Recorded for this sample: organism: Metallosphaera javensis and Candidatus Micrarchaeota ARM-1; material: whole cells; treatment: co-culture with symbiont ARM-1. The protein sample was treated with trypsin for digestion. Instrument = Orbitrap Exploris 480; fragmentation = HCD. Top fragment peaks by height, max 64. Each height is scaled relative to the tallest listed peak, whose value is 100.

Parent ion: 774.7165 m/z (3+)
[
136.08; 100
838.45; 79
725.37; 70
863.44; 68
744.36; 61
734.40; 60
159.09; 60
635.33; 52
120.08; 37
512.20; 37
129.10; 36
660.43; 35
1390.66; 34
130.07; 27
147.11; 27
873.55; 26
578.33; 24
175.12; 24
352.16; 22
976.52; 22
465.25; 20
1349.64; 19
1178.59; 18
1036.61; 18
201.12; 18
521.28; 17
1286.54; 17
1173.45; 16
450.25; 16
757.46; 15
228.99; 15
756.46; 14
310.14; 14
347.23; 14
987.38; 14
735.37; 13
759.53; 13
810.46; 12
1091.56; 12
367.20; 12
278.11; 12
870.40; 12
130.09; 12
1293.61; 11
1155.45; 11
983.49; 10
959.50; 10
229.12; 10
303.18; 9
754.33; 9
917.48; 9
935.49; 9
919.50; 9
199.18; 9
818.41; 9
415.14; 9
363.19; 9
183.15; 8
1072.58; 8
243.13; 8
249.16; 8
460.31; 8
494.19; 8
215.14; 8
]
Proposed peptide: GSWTSDHESWIYNVSLLTVK (fairly high)
Modified residues: none
Intensity explained: 27%
Bond coverage: 8 of 19
Observed mass: 2321.128 Da
Order taken from the database: G1-S9, N13-V14, S15-L16, T18-V19
Annotated peaks:
[
136.08; 100 <Imm-Y>
838.45; 79 <unassigned>
725.37; 70 <unassigned>
863.44; 68 <unassigned>
744.36; 61 <unassigned>
734.40; 60 <unassigned>
159.09; 60 <Imm-W>
635.33; 52 <unassigned>
120.08; 37 <unassigned>
512.20; 37 <unassigned>
129.10; 36 <y1-H2O>
660.43; 35 <y6>
1390.66; 34 <unassigned>
130.07; 27 <unassigned>
147.11; 27 <y1>
873.55; 26 <y8>
578.33; 24 <unassigned>
175.12; 24 <unassigned>
352.16; 22 <unassigned>
976.52; 22 <unassigned>
465.25; 20 <unassigned>
1349.64; 19 <unassigned>
1178.59; 18 <unassigned>
1036.61; 18 <y9>
201.12; 18 <unassigned>
521.28; 17 <unassigned>
1286.54; 17 <b11>
1173.45; 16 <b10>
450.25; 16 <unassigned>
757.46; 15 <unassigned>
228.99; 15 <unassigned>
756.46; 14 <unassigned>
310.14; 14 <unassigned>
347.23; 14 <y3>
987.38; 14 <b9>
735.37; 13 <unassigned>
759.53; 13 <unassigned>
810.46; 12 <unassigned>
1091.56; 12 <unassigned>
367.20; 12 <unassigned>
278.11; 12 <unassigned>
870.40; 12 <unassigned>
130.09; 12 <y1-NH3>
1293.61; 11 <unassigned>
1155.45; 11 <b10-H2O>
983.49; 10 <unassigned>
959.50; 10 <unassigned>
229.12; 10 <unassigned>
303.18; 9 <unassigned>
754.33; 9 <unassigned>
917.48; 9 <unassigned>
935.49; 9 <unassigned>
919.50; 9 <unassigned>
199.18; 9 <unassigned>
818.41; 9 <unassigned>
415.14; 9 <unassigned>
363.19; 9 <unassigned>
183.15; 8 <unassigned>
1072.58; 8 <unassigned>
243.13; 8 <unassigned>
249.16; 8 <unassigned>
460.31; 8 <y4>
494.19; 8 <unassigned>
215.14; 8 <unassigned>
]